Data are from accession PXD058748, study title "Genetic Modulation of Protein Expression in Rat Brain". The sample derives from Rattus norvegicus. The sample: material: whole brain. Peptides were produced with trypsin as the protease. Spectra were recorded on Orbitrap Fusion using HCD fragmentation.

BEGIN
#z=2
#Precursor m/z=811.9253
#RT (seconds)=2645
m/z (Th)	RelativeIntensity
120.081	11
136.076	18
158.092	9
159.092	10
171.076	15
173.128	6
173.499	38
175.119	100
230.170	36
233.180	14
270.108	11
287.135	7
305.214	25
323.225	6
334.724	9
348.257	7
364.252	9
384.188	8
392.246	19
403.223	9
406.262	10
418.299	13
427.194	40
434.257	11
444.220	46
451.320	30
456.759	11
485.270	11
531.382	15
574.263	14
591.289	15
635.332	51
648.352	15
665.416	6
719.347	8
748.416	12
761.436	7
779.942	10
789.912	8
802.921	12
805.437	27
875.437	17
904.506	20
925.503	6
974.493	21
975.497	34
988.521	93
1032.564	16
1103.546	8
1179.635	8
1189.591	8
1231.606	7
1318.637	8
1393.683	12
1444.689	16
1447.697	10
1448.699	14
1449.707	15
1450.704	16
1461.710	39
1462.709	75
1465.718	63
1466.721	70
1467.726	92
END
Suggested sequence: (+304.21)-SQDLGVQFPGDR [very strong]
PTMs: a TMTpro tag on the N-terminus; Molecular formula: C64[13C]7H112N18[15N]2O23; Monoisotopic mass: 1621.8385 Da; Intensity explained: 41%; Bonds covered: 9 of 11; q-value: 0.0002; Source protein: Protein capicua homolog (Cic, A0A8I6APH0); Residues: 224-235; Organism: Rattus norvegicus; Neutral mass: 1621.836 Da; Order not shown by the fragments: P9-D11
Annotated peaks: {"120.081": "F immonium", "158.092": "y1-17", "175.119": "y1", "270.108": "PGD internal", "305.214": "whole tag", "364.252": "a1", "392.246": "b1", "427.194": "y4-17", "444.220": "y4", "574.263": "y5-17", "591.289": "y5", "635.332": "b3", "719.347": "y6", "748.416": "b4", "802.921": "precursor-18^2", "805.437": "b5", "875.437": "y8", "904.506": "b6", "988.521": "y9", "1032.564": "b7", "1103.546": "y10", "1179.635": "b8", "1231.606": "y11"}